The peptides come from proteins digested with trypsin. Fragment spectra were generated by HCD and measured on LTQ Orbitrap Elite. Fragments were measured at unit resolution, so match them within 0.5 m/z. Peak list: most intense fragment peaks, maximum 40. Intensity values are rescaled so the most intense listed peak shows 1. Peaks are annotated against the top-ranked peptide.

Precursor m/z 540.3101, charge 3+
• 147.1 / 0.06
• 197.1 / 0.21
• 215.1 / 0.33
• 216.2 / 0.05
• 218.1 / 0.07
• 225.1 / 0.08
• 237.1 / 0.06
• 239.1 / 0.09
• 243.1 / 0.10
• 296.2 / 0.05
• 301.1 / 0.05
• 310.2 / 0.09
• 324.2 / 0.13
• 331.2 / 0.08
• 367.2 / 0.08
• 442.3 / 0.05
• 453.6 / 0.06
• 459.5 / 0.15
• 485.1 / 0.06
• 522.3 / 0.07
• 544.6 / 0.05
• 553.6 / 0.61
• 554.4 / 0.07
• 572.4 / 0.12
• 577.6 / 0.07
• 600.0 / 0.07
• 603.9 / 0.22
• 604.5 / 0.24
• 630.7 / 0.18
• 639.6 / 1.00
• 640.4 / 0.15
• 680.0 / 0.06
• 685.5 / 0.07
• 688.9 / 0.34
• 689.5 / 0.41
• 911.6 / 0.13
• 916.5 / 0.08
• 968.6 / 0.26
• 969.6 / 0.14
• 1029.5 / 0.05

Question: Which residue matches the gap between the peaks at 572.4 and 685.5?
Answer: gap=113.1; residue=leucine or isoleucine (L/I); residue mass=113.1

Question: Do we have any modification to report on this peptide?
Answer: None to report.

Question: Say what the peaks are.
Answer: 147.1 = y(1) +K, 218.1 = y(2) +A, 331.2 = y(3) +L, 572.4 = y(5) +LQ, 685.5 = y(6) +L, 911.6 = y(8) +PE, 968.6 = y(9) +G, 485.1 = y(9)++, 553.6 = y(10)++ +H, 603.9 = y(11)++ +T, 639.6 = y(12)++ +A, 688.9 = y(13)++ +V, 243.1 = b(2) +EL, 442.3 = y(4)-NH3, 680.0 = y(13)-H2O++, 225.1 = b(2)-H2O, 324.2 = b(3)-H2O, 916.5 = b(9)-H2O, 1029.5 = b(10)-H2O, 215.1 = a(2), 969.6 = y(9) isotope

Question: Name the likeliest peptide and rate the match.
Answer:
1) ELVATHGPELLQLAK: 0.99

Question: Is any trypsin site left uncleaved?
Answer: Count: 0.